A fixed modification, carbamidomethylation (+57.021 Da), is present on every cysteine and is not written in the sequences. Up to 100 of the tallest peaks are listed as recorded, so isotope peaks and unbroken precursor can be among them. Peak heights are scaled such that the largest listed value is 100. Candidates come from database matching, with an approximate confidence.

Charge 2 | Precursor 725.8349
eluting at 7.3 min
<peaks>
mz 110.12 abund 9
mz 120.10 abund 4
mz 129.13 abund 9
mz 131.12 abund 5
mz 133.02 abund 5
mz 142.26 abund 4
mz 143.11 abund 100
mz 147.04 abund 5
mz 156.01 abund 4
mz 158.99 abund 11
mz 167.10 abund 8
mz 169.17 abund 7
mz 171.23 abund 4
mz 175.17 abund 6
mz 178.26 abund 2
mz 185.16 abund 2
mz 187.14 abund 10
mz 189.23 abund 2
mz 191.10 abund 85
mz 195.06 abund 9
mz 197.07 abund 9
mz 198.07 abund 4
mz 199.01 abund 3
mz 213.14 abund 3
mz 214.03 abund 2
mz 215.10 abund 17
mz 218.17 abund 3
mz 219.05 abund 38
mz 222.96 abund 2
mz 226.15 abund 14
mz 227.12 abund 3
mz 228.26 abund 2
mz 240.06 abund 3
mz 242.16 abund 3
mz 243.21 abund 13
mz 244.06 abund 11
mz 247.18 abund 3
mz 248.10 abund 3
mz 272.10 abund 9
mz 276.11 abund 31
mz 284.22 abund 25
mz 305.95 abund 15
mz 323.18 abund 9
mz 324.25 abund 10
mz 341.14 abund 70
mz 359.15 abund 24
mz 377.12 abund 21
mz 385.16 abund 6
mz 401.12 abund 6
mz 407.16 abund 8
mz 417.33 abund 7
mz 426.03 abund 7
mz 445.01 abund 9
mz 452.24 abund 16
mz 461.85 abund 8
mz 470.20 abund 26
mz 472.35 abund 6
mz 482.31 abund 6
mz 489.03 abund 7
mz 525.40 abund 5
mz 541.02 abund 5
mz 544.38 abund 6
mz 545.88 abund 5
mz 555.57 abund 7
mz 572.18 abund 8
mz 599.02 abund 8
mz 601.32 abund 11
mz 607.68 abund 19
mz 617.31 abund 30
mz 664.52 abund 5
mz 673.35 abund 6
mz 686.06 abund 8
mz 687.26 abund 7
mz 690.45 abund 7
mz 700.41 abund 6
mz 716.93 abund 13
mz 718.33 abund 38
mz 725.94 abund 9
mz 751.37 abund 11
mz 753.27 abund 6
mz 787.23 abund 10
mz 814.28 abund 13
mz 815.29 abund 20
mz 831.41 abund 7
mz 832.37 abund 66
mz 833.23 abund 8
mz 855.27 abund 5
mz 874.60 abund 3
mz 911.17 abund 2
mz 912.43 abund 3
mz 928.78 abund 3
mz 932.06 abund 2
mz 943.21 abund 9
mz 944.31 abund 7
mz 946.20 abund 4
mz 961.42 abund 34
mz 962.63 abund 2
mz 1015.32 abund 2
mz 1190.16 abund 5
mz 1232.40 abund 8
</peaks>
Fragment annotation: 191.10 (a2); 341.14 (y3); 832.37 (y7); 219.05 (b2); 718.33 (y6); 961.42 (y8); 276.11 (b3); 617.31 (y5); 470.20 (y4); 284.22 (y2); 359.15 (b4-H2O); 377.12 (b4); 815.29 (y7-NH3); 452.24 (y4-H2O); 716.93 (p-H2O^2+); 814.28 (y7-H2O); 601.32 (b6-H2O); 129.13 (y1-H2O); 110.12 (Imm-H); 323.18 (y3-H2O); 833.23 (y7 M+1); 700.41 (y6-H2O); 147.04 (y1); 120.10 (Imm-F); 248.10 (a3)
Peptide call: SMGTLENTFEGHK
Certainty: confident, 99%
Mods: none
Formula: C61H95N17O22S
Calculated mass: 1449.6558 Da
Mass error: -0.4 ppm
Matched intensity: 52%
Bond coverage: 11 of 12
Neutral mass: 1449.655 Da
Order not shown by the fragments: S1-M2

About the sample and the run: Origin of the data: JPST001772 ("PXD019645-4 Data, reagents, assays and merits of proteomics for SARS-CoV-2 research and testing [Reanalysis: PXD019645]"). Spectral libraries for DIA and PRM assays of viral proteins were also generated. Enzyme used for proteolysis: trypsin. The instrument in this experiment was Orbitrap Fusion Lumos. MS2 resolution: low (0.5 m/z tolerance).